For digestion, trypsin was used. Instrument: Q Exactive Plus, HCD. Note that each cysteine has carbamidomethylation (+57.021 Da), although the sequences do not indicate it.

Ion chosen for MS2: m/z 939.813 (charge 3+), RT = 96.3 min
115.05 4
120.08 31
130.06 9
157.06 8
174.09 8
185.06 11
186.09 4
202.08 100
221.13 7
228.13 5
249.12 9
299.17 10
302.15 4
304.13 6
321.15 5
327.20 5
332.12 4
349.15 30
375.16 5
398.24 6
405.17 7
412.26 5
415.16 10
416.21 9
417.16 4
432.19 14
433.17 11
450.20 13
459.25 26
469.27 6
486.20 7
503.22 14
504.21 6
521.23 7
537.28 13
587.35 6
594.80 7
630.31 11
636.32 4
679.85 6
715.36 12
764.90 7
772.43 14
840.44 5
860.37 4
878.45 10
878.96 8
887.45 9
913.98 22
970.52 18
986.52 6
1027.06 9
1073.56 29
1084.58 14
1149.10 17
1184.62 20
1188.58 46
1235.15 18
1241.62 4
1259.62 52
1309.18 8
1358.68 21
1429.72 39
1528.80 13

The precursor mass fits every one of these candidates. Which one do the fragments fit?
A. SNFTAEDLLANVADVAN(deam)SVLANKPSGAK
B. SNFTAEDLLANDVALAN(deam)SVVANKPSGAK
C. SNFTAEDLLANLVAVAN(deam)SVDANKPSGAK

C fits best. Matched b and y fragment ions: 15 for A, 15 for B and 28 for C.

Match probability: 99%
Peaks accounted for: b2 = 202.08, y13 = 1259.62, y12 = 1188.58, y15 = 1429.72, immonium F = 120.08, b3 = 349.15, y11 = 1073.56, y5 = 459.25, y19^2+ = 913.98, y14 = 1358.68, y24^2+ = 1184.62, y20^2+ = 970.52, y25^2+ = 1235.15, y23^2+ = 1149.10, b4-H2O = 432.19, b5-H2O = 503.22, y8 = 772.43, y22^2+ = 1084.58, b4 = 450.20, y16 = 1528.80, y11^2+ = 537.28, y15^2+ = 715.36, b2-NH3 = 185.06, b4-NH3 = 433.17, y13^2+ = 630.31, int(LAN) = 299.17, y21^2+ = 1027.06, y9 = 887.45, int(FT) = 249.12, a2 = 174.09, y12^2+ = 594.80, b5 = 521.23, y5-H2O^2+ = 221.13, y16^2+ = 764.90, y10 = 986.52, int(ANLV) = 398.24, y14^2+ = 679.85, y6 = 587.35, b5-NH3 = 504.21, int(NLV) = 327.20, a3 = 321.15, int(NL) = 228.13, int(LLAN) = 412.26, y13-H2O = 1241.62, b3-NH3 = 332.12, b8-H2O = 860.37, int(AN) = 186.09